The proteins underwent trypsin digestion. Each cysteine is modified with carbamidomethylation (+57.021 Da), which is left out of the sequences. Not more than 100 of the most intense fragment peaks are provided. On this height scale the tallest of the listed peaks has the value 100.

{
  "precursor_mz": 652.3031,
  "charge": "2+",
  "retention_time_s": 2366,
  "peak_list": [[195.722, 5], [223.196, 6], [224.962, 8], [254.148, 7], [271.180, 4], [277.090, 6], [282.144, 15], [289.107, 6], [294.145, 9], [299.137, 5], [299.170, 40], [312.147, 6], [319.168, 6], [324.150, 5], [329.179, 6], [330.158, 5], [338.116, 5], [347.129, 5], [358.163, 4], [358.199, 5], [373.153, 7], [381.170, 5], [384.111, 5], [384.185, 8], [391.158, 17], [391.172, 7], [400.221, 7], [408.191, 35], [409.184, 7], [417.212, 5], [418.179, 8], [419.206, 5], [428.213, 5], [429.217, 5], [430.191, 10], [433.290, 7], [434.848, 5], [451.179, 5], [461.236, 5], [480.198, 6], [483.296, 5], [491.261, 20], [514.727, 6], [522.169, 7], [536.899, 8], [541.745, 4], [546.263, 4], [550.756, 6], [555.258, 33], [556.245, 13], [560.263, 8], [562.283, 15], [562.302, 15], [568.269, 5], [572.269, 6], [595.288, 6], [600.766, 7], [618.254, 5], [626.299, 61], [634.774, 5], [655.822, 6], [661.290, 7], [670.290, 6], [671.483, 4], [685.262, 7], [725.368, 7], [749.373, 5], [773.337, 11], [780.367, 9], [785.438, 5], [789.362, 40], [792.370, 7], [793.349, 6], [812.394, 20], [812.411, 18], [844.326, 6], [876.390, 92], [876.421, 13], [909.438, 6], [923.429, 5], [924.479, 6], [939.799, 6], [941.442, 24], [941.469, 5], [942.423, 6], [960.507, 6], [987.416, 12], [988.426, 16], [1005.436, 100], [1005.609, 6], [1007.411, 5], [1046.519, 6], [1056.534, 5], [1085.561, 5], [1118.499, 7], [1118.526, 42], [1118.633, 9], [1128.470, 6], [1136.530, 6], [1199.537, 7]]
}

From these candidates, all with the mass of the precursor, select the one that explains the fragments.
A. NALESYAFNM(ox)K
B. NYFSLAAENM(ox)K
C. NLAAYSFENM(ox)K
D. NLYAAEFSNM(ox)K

NALESYAFNM(ox)K, labeled A. Ion types: b and y; matched: 11 for A, 3 for B, 5 for C and 3 for D.

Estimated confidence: confident
Assigned peaks: 271.180 a3 | 282.144 b3-NH3 | 294.145 y2 | 299.170 b3 | 391.158 y3-NH3 | 400.221 a4 | 408.191 y3 | 428.213 b4 | 430.191 y7-NH3++ | 491.261 y4-CH4SO | 550.756 y9-H2O++ | 555.258 y4 | 562.302 y5-CH4SO | 595.288 y10++ | 626.299 y5 | 661.290 b6-NH3 | 789.362 y6 | 812.394 y7-CH4SO | 876.390 y7 | 941.442 y8-CH4SO | 987.416 y8-H2O | 988.426 y8-NH3 | 1005.436 y8 | 1118.526 y9